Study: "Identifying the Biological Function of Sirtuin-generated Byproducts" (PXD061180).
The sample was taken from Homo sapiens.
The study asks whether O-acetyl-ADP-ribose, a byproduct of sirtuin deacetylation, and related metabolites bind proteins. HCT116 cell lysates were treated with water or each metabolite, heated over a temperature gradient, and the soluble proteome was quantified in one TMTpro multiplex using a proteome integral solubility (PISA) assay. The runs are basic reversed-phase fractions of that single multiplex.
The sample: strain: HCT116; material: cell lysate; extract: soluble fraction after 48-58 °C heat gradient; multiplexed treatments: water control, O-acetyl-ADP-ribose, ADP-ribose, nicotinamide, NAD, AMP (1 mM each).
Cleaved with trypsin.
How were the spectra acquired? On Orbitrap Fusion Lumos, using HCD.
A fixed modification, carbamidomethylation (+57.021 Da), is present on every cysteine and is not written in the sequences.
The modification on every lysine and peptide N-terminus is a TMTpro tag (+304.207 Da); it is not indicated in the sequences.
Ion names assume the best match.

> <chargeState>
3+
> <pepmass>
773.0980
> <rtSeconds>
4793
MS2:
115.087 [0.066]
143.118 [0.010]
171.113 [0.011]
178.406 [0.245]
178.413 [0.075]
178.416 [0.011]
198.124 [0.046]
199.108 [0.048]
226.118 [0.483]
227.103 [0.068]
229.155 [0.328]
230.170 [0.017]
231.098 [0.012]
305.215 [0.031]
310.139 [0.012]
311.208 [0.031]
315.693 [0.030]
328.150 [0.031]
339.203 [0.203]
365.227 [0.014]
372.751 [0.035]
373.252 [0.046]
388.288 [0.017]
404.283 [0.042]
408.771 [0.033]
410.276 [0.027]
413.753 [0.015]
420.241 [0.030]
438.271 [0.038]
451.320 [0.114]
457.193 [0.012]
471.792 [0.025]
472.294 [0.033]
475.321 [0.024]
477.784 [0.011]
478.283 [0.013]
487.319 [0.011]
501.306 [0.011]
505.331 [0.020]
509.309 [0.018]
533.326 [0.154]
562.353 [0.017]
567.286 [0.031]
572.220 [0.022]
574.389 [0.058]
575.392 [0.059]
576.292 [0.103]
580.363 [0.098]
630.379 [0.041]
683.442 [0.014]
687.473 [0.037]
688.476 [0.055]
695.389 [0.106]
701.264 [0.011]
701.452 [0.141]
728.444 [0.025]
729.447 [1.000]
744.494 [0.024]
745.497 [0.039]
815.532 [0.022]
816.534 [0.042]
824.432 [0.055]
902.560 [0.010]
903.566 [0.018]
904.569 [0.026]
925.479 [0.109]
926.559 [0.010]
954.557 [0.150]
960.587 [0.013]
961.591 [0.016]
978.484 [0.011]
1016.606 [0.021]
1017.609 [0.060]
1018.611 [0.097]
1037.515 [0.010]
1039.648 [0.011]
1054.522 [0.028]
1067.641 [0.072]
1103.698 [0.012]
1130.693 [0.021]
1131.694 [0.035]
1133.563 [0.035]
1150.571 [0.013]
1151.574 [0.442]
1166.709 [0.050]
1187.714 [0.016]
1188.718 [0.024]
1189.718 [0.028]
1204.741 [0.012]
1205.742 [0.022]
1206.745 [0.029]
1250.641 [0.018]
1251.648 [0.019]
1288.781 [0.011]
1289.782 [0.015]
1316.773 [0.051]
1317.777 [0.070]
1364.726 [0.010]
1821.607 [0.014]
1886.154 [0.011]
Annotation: 451.320: y1; 580.363: y2; 695.389: y3; 824.432: y4; 925.479: y5; 1054.522: y6; 1151.574: y7; 576.292: y7²⁺; 1250.641: y8; 420.241: b1; 533.326: b2; 630.379: b3; 729.447: b4; 954.557: b6; 1067.641: b7; 1166.709: b8; 562.353: y2-H2O; 1133.563: y7-H2O; 567.286: y7-H2O²⁺; 505.331: a2; 701.452: a4; 926.559: a6; 1039.648: a7; 198.124: internal PQ-CO; 199.108: internal PE-CO; 226.118: internal PQ; 227.103: internal PE; 231.098: internal ET; 310.139: internal PET-H2O; 328.150: internal PET; 339.203: internal PQL; 438.271: internal VPQL; 457.193: internal PETE; 572.220: internal PETED; 701.264: internal PETEDE; 305.215: cleaved tag; 1251.648: y8 iso1
Ranking: {"S[Formyl]LPVPQLVPETEDEK": "90%"}
Mods: formylation on S1 | Chemical formula: C91[13C]14H171N19[15N]4O34 | Precursor mass error: +0.5 ppm | Share of listed intensity explained: 63% | Bond coverage: 13 of 14 | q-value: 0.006 | Protein: Cytosolic acyl coenzyme A thioester hydrolase (ACOT7, O00154) | Measured neutral mass: 2316.272 Da | Order not shown by the fragments: P5-Q6